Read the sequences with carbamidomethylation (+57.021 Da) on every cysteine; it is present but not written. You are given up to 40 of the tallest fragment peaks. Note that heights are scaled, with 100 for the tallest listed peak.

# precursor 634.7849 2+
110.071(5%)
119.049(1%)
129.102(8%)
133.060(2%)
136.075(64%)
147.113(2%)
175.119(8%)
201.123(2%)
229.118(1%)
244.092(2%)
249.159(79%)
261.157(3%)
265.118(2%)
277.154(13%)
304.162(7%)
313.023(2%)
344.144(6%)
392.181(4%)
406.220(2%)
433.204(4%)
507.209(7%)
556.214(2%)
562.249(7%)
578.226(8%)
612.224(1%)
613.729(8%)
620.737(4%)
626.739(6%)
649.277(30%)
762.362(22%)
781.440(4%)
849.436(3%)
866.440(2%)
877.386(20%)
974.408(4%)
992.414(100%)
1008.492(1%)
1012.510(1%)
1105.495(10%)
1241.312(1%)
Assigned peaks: 175.119 = y1 | 304.162 = y2 | 433.204 = y3 | 562.249 = y4 | 649.277 = y5 | 762.362 = y6 | 877.386 = y7 | 992.414 = y8 | 1105.495 = y9 | 277.154 = b2 | 392.181 = b3 | 507.209 = b4 | 974.408 = y8-H2O | 249.159 = a2 | 201.123 = int LS | 229.118 = int ID | 344.144 = int IDD | 136.075 = imm Y
Putative peptide: YIDDLSEEQ[Deamidated]R
Est. probability: 0.99
Runners-up: -
Modifications: deamidation on Q9
Mass error: -1.2 ppm
Bonds covered: 9 of 9
From protein: Reticulon-1 (RTN1, Q16799)
Organism: Homo sapiens
Precursor neutral mass: 1267.555 Da
Order taken from the database: none

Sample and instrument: The sample was taken from Homo sapiens. Fragmentation was carried out by HCD.